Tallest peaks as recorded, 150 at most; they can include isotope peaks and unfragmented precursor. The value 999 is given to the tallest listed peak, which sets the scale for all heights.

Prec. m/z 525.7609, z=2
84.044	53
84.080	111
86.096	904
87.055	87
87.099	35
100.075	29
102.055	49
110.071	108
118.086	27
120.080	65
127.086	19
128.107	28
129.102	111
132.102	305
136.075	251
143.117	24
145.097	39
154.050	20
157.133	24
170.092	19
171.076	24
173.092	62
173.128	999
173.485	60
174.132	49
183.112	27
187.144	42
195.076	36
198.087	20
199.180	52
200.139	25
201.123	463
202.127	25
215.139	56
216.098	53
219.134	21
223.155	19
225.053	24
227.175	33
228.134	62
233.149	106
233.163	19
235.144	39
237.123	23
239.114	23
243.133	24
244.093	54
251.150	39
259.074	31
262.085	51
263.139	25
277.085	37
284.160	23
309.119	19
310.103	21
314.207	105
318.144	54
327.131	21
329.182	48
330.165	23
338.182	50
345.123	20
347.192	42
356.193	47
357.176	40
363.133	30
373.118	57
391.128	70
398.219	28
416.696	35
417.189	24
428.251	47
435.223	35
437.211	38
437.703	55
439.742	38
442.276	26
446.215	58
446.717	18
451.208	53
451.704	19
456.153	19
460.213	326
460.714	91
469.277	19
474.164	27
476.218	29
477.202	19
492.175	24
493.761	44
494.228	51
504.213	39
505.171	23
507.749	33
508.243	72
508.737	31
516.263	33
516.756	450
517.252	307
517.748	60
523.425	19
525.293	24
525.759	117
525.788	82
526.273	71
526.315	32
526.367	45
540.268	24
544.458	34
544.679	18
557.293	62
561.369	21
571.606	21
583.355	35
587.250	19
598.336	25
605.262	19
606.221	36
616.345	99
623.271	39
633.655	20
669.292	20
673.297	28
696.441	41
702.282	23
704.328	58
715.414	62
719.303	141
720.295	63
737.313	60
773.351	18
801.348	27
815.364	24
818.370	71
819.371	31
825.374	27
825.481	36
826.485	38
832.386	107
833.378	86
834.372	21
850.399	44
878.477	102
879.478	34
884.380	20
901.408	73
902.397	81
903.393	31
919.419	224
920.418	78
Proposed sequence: SLLNEM(ox)NTL
P(correct): 0.99
Close rivals: nothing close
Monoisotopic mass: 1049.5063 Da; Error: +0.9 ppm; Matched intensity: 59%; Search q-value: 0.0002; From protein: Bestrophin-1 (BEST1, O76090); Position in protein: 209-217; Measured neutral mass: 1049.507 Da; Order taken from the database: S1-L2
Ion assignments:
  132.102 y(1)
  233.149 y(2)
  347.192 y(3)
  494.228 y(4)
  623.271 y(5)
  737.313 y(6)
  850.399 y(7)
  201.123 b(2)
  314.207 b(3)
  428.251 b(4)
  557.293 b(5)
  704.328 b(6)
  818.370 b(7)
  919.419 b(8)
  215.139 y(2)-H2O
  329.182 y(3)-H2O
  330.165 y(3)-NH3
  476.218 y(4)-H2O
  477.202 y(4)-NH3
  605.262 y(5)-H2O
  719.303 y(6)-H2O
  832.386 y(7)-H2O
  833.378 y(7)-NH3
  183.112 b(2)-H2O
  540.268 b(5)-NH3
  801.348 b(7)-NH3
  901.408 b(8)-H2O
  902.397 b(8)-NH3
  173.128 a(2)
  493.761 parent-CH4SO^2
  516.756 parent-H2O^2
  525.759 parent^2
  198.087 internal NT-H2O
  199.180 internal LL-CO
  200.139 internal LN-CO
  216.098 internal NT
  227.175 internal LL
  228.134 internal LN
  244.093 internal NE
  259.074 internal EM(ox)-H2O
  262.085 internal M(ox)N
  277.085 internal EM(ox)
  345.123 internal M(ox)NT-H2O
  357.176 internal LNE
  363.133 internal M(ox)NT
  373.118 internal NEM(ox)-H2O
  391.128 internal NEM(ox)
  492.175 internal EM(ox)NT
  504.213 internal LNEM(ox)
  505.171 internal NEM(ox)N
  84.044 Imm-E-H2O
  86.096 Imm-L/I
  87.055 Imm-N
  102.055 Imm-E
  87.099 Imm-L/I isotope
  174.132 a(2) isotope
  202.127 b(2) isotope
  819.371 b(7) isotope
  903.393 b(8)-NH3 isotope
  920.418 b(8) isotope

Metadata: The origin of the sample is Homo sapiens. Conditions of this sample: run type: fraction series; strain: SK-N-MC expressing HLA-A*02:01; material: cells; health: Ewing sarcoma; treatment: interferon gamma; dose: 100 IU/mL; time: 24 h; extract: HLA class I peptides (bb7.2 immunoprecipitation); fraction: 6. The peptides were measured without protease digestion. Precursors were fragmented using HCD; instrument: Orbitrap Fusion.